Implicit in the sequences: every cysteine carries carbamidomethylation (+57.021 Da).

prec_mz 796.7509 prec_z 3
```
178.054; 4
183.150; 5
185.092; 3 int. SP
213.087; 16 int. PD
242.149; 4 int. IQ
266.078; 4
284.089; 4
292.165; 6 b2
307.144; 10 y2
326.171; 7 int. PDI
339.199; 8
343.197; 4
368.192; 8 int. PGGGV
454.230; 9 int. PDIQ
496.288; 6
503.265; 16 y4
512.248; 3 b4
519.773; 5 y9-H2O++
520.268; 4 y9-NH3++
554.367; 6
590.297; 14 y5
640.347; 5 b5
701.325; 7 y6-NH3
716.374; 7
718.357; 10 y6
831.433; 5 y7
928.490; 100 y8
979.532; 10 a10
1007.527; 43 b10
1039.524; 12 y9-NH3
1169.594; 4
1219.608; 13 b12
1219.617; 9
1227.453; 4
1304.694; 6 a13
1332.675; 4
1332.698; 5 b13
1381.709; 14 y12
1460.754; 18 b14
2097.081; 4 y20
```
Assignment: YKGYKPGGGVPDIQPIQSPVCK (prob. 0.99)
Modifications: only the fixed ones
Chemical formula: C108H170N28O31S
Calculated monoisotopic mass: 2387.2308 Da
Mass error: +0.0 ppm
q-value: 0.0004
From protein: Uncharacterized protein (NEMVEDRAFT_v1g247512, A7SUN8)
Protein positions: 42-63
Observed mass: 2387.231 Da

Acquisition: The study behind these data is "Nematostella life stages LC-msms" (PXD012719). Sample organism: Nematostella vectensis. Proteins were digested with trypsin. Instrument: Q Exactive. Multiply charged fragments may be listed at their singly charged m/z, since the data were charge-deconvoluted.